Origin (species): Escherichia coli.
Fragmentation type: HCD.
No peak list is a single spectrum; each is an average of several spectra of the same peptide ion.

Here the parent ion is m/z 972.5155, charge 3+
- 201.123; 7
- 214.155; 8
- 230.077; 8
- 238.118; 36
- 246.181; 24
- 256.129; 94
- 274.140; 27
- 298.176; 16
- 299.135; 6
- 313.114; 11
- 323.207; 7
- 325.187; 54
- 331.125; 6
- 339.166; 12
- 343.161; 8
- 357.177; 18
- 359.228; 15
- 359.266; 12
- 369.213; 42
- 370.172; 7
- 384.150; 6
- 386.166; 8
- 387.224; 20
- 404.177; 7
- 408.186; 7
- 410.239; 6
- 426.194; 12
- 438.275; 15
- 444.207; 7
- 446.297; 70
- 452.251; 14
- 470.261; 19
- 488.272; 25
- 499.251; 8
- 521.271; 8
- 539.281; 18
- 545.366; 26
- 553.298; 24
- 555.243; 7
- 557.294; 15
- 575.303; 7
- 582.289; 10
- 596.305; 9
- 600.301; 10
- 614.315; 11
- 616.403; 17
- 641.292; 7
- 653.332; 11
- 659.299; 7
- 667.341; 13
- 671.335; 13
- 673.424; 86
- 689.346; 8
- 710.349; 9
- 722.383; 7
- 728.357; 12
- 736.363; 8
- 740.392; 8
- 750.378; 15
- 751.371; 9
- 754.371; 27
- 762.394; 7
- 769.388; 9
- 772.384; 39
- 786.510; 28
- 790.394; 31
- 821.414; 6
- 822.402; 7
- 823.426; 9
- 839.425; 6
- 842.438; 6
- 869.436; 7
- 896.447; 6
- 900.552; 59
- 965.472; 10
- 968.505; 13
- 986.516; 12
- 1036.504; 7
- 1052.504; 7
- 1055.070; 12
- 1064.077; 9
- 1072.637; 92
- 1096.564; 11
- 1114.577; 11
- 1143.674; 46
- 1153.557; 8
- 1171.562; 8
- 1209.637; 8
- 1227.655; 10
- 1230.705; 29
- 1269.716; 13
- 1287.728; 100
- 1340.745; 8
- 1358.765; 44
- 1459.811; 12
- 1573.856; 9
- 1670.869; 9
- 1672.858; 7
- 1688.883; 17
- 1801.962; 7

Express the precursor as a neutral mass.
M = (m/z − 1.00728) × 3 = 2914.525 Da.

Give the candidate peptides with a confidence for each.
ATTITSGGTPVQIDNTAGSATANLGAVSLVK
Match confidence: 99%

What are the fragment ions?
{"y2": 246.181, "y3": 359.266, "y4": 446.297, "y5": 545.366, "y6": 616.403, "y7": 673.424, "y8": 786.510, "y9": 900.552, "y11": 1072.637, "y12": 1143.674, "y13": 1230.705, "y14": 1287.728, "y15": 1358.765, "y16": 1459.811, "y17": 1573.856, "y18": 1688.883, "y19": 1801.962, "b3": 274.140, "b4": 387.224, "b5": 488.272, "b6": 575.303, "b8": 689.346, "b9": 790.394, "b11": 986.516, "b12": 1114.577, "b13": 1227.655, "y14-H2O": 1269.716, "y15-H2O": 1340.745, "y18-H2O": 1670.869, "y22-NH3++": 1055.070, "b3-H2O": 256.129, "b4-H2O": 369.213, "b5-H2O": 470.261, "b6-H2O": 557.294, "b7-H2O": 614.315, "b8-H2O": 671.335, "b9-H2O": 772.384, "b10-H2O": 869.436, "b11-H2O": 968.505, "b12-H2O": 1096.564, "b13-H2O": 1209.637, "a4": 359.228, "a9": 762.394, "int(SL)": 201.123, "int(DN)": 230.077, "int(TPV)": 298.176, "int(DNT-H2O)": 313.114, "int(PVQ)": 325.187, "int(DNT)": 331.125, "int(IDN)": 343.161, "int(QID)": 357.177, "int(PVQI)": 438.275, "int(IDNT)": 444.207, "int(PVQID)": 553.298, "int(PVQIDN)": 667.341}

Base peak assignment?
m/z 1287.728: y14, the last 14 residues (GSATANLGAVSLVK), charge 1+.